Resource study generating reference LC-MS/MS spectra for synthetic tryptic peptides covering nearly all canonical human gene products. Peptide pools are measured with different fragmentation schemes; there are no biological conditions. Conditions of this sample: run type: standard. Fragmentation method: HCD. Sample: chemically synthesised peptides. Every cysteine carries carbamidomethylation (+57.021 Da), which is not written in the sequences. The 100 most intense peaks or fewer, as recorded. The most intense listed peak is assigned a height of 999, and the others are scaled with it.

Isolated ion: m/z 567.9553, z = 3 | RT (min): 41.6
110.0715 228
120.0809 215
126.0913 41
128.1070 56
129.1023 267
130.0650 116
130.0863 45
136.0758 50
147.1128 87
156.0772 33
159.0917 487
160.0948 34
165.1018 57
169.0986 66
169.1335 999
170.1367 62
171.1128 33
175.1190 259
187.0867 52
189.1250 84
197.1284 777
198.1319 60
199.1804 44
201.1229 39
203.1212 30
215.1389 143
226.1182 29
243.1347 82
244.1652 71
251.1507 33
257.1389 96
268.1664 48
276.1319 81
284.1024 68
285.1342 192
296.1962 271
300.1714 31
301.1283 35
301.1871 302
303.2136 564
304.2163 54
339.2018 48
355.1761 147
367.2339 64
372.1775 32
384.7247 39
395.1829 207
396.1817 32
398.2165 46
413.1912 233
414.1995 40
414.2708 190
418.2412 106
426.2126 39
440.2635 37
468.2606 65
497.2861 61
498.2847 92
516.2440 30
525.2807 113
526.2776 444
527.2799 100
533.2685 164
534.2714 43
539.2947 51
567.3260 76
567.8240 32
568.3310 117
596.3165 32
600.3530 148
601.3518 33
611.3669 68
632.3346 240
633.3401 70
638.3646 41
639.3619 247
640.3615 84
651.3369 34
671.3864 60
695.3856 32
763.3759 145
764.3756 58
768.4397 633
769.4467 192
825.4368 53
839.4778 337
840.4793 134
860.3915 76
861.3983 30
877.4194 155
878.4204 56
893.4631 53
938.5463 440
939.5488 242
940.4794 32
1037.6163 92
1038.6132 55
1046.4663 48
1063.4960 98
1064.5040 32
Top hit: HFQIIWNMVDDKR (0.99)
Modifications: none; Calculated monoisotopic mass: 1700.8457 Da; Error: -1.0 ppm; Matched intensity: 38%; Precursor neutral mass: 1700.844 Da; Order taken from the database: H1-F2
Annotation: 303.2136 = y2; 159.0917 = immonium W; 526.2776 = b4; 175.1190 = y1; 639.3619 = b5; 632.3346 = y5; 413.1912 = b3; 110.0715 = immonium H; 120.0809 = immonium F; 395.1829 = b3-H2O; 285.1342 = b2; 533.2685 = y4; 877.4194 = y7; 763.3759 = y6; 418.2412 = y3; 527.2799 = b4 iso1; 1063.4960 = y8; 257.1389 = a2; 498.2847 = a4; 640.3615 = b5 iso1; 860.3915 = y7-NH3; 633.3401 = y5 iso1; 611.3669 = a5; 764.3756 = y6 iso1; 878.4204 = y7 iso1; 304.2163 = y2 iso1; 825.4368 = b6; 1046.4663 = y8-NH3; 534.2714 = y4 iso1; 160.0948 = immonium W iso1; 1064.5040 = y8 iso1; 861.3983 = y7-NH3 iso1; 516.2440 = y4-NH3